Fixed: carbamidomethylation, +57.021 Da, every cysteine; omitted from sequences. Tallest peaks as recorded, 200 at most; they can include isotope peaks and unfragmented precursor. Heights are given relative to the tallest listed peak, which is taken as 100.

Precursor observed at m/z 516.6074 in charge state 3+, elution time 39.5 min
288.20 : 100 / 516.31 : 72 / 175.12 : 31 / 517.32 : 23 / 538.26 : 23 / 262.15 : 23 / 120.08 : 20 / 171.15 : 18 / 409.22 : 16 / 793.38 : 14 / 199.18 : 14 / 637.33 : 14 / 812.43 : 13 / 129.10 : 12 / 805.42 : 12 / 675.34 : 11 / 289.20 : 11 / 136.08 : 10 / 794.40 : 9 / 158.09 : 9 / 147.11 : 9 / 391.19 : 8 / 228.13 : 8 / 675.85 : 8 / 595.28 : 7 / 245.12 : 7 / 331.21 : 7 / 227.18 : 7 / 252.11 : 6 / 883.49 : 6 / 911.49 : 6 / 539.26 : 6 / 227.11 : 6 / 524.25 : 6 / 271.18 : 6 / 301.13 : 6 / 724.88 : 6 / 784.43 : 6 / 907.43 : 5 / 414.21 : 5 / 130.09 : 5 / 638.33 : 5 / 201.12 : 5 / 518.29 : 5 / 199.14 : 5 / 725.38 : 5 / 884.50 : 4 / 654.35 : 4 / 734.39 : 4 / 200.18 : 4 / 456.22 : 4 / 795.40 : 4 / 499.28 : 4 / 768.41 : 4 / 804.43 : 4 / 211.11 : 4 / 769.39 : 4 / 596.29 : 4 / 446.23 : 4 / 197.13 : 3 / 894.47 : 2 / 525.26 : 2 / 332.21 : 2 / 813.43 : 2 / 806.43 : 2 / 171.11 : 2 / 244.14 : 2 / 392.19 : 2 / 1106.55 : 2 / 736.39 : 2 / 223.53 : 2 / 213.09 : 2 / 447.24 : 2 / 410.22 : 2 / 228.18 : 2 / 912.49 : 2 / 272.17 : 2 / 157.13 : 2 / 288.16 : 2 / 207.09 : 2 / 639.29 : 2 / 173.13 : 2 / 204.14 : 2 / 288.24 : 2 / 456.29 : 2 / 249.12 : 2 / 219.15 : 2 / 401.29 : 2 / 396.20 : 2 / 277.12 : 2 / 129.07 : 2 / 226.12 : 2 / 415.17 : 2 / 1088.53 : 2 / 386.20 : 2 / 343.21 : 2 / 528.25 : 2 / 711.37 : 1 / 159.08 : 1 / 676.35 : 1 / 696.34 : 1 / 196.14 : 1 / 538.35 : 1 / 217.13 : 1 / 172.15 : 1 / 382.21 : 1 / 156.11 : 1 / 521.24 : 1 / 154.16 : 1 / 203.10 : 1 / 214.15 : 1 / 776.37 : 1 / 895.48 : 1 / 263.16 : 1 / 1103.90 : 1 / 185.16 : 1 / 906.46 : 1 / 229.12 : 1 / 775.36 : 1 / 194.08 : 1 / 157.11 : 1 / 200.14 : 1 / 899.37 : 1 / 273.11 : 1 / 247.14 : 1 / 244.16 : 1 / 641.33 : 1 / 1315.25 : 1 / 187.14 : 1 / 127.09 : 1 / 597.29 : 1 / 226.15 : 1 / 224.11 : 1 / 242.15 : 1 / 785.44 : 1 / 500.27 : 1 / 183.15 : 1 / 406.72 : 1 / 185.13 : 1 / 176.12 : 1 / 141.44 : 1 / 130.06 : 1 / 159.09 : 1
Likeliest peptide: VVSRPDGTVVFESR
Confidence: 99%
PTMs: none
Error: -6.4 ppm
Matched intensity: 33%
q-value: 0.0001
From protein: Protein strawberry notch homolog 2 (Sbno2, Q7TNB8)
Observed mass: 1546.800 Da
Fragment assignments:
m/z 120.08: imm(F)
m/z 157.11: y1-H2O
m/z 158.09: y1-NH3
m/z 159.09: y1-NH3 M+1
m/z 171.15: a2
m/z 172.15: a2 M+1
m/z 175.12: y1
m/z 176.12: y1 M+1
m/z 199.14: b2
m/z 244.14: y2-H2O
m/z 245.12: y2-NH3
m/z 262.15: y2
m/z 263.16: y2 M+1
m/z 343.21: internal VSR
m/z 391.19: y3
m/z 392.19: y3 M+1
m/z 406.72: b8^2
m/z 456.22: internal SRPD
m/z 521.24: y4-NH3
m/z 538.26: y4
m/z 539.26: y4 M+1
m/z 637.33: y5
m/z 638.33: y5 M+1
m/z 654.35: b6
m/z 675.34: y12^2
m/z 711.37: b7
m/z 724.88: y13^2
m/z 725.38: y13^2 M+1
m/z 736.39: y6
m/z 784.43: a8
m/z 785.44: a8 M+1
m/z 812.43: b8
m/z 813.43: b8 M+1
m/z 883.49: a9
m/z 884.50: a9 M+1
m/z 894.47: y8
m/z 895.48: y8 M+1
m/z 911.49: b9
m/z 912.49: b9 M+1
m/z 1088.53: y10-H2O
m/z 1106.55: y10

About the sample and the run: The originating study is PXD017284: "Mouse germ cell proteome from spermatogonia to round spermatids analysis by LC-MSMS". The sample material stems from Mus musculus. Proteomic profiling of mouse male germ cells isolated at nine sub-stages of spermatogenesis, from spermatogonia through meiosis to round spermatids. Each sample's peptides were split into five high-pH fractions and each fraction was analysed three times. Sample conditions: material: male germ cells; fraction: fraction 3. The protease used was trypsin. Recorded with HCD fragmentation (instrument: Q Exactive HF).